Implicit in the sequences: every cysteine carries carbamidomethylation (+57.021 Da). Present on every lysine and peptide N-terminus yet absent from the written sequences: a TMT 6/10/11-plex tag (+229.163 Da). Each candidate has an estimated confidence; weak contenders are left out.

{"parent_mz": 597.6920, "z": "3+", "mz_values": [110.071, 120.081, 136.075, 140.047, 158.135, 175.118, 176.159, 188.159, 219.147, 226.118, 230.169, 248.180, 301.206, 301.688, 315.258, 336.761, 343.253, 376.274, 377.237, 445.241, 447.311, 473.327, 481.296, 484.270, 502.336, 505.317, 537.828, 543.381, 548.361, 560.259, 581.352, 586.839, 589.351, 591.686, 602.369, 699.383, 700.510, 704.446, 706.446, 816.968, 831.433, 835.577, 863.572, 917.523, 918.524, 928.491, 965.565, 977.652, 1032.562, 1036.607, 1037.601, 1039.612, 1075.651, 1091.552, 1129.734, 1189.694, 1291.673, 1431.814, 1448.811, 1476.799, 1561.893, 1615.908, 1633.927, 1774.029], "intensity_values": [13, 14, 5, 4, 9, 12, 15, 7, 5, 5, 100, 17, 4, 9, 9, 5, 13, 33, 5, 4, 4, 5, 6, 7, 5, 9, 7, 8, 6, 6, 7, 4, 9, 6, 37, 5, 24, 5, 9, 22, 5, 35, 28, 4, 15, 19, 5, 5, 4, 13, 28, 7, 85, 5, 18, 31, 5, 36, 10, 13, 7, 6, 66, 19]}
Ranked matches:
1. IKYPDNPEK (secure)
Formula: C74[13C]12H138N15[15N]3O22 | Theoretical neutral mass: 1790.0547 Da | Intensity explained: 50% | Bonds covered: 8 of 8 | From protein: Beta-catenin-like protein 1 (NEMVEDRAFT_v1g186817, A7S818) | Residues: 93-101 | Precursor neutral mass: 1790.054 Da | Order taken from the database: none
Assigned peaks:
intact tag 230.169
b5 1075.651
y3 602.369
a3 835.577
y1 376.274
b6 1189.694
b3 863.572
b2 700.510
y6 928.491
b1 343.253
y8 1448.811
y3^2+ 301.688
y2 505.317
a1 315.258
precursor-H2O^3+ 591.686
imm Y 136.075
y5 831.433
y4-NH3 699.383
y7 1091.552
b6-NH3^2+ 586.839

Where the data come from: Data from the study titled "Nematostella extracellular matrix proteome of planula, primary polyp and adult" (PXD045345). The specimen is from Nematostella vectensis. Conditions of this sample: material: decellularized mesoglea (extracellular matrix). Proteolysis: trypsin. The mass spectrometer used for acquisition was Q Exactive.